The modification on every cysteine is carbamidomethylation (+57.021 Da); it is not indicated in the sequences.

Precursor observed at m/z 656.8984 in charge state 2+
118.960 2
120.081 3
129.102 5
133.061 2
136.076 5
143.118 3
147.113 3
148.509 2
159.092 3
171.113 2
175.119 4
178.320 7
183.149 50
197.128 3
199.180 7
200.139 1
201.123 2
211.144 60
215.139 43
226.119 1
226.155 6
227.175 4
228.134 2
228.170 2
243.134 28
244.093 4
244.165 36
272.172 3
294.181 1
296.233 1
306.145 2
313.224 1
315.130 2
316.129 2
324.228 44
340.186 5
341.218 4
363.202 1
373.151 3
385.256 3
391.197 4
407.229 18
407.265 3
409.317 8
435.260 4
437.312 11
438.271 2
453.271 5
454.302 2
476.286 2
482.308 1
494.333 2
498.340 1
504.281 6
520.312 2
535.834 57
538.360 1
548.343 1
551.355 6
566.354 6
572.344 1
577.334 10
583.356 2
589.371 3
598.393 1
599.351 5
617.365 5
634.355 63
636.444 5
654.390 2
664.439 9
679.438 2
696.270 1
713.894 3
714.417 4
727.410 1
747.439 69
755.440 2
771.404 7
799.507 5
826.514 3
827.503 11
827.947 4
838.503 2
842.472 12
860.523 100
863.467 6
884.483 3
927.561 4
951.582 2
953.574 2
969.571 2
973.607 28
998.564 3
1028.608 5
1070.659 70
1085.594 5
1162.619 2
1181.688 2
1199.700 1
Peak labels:
129.102,y1-H2O
136.076,imm. Y
143.118,int(IG-CO)
147.113,y1
171.113,int(IG)
183.149,int(PL-CO)
199.180,int(LL-CO)
211.144,int(PL)
215.139,a2
226.155,y2-H2O
227.175,int(LL)
228.134,int(IGG)
243.134,b2
244.165,y2
324.228,int(PLL)
340.186,b3
341.218,int(LIGG)
391.197,int(GGLY)
407.229,y3
435.260,b4-H2O
437.312,int(PLLI)
453.271,b4
494.333,int(PLLIG)
520.312,y4
535.834,y10++
538.360,a5
548.343,b5-H2O
551.355,int(PLLIGG)
566.354,b5
577.334,y5
634.355,y6
679.438,b6
747.439,y7
860.523,y8
973.607,y9
1070.659,y10
1181.688,y11-H2O
1199.700,y11
Top candidate: LEPLLIGGLYPK, tentative or LEPLLIGGIYPK, tentative
These differ only by I and L, which have the same mass.

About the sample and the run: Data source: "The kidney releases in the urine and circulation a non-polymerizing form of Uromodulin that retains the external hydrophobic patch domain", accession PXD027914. Recorded for this sample: organism: Homo sapiens; method: Orbitrap Fusion Lumos, trypsin digest, EThcD. Enzyme: trypsin. Fragmentation = HCD.